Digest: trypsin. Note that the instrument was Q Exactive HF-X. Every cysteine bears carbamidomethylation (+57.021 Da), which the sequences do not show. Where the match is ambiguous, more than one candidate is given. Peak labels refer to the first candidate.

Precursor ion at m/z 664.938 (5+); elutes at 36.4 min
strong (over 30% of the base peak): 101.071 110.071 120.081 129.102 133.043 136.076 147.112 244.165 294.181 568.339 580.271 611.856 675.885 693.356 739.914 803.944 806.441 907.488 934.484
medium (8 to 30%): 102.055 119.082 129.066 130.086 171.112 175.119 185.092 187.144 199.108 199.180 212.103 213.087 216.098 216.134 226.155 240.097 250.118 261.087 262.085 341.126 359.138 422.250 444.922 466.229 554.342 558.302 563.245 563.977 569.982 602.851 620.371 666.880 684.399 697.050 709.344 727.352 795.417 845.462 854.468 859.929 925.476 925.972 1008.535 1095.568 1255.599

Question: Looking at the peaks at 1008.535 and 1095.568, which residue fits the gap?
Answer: The residue mass of serine (S) is 87.032, which matches the gap of 87.033.

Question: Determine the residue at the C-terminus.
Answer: K (lysine).

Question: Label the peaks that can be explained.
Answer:
y1	147.11
y2	294.18
y4	466.23
y5	580.27
y6	693.36
y7	806.44
y8	907.49
y9	1008.54
y10	1095.57
y11	1255.60
y13 2+	727.35
b4	422.25
b10 2+	568.34
b11 2+	611.86
b12 2+	675.89
b13 2+	739.91
b14 2+	803.94
b15 2+	854.47
b15 3+	569.98
b16 2+	934.48
y1-H2O	129.10
y1-NH3	130.09
y5-NH3	563.25
b11-H2O 2+	602.85
b12-H2O 2+	666.88
b15-H2O 2+	845.46
b16-H2O 2+	925.48
b16-NH3 2+	925.97
int PT-CO	171.11
int PT	199.11
int SQ	216.10
int TC	262.09
int TCP-H2O	341.13
int TCP	359.14
immonium Q	101.07
immonium H	110.07
immonium F	120.08
immonium C(cam)	133.04

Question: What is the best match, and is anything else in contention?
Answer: KGHVLFRPTVSQQQTCPTCSTTLLNGDFK
Assignment confidence: firm
Could also be: -

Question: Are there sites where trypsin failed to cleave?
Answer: 1, located after K1.

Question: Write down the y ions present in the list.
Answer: y1, y2, y4, y5, y6, y7, y8, y9, y10, y11 and y13.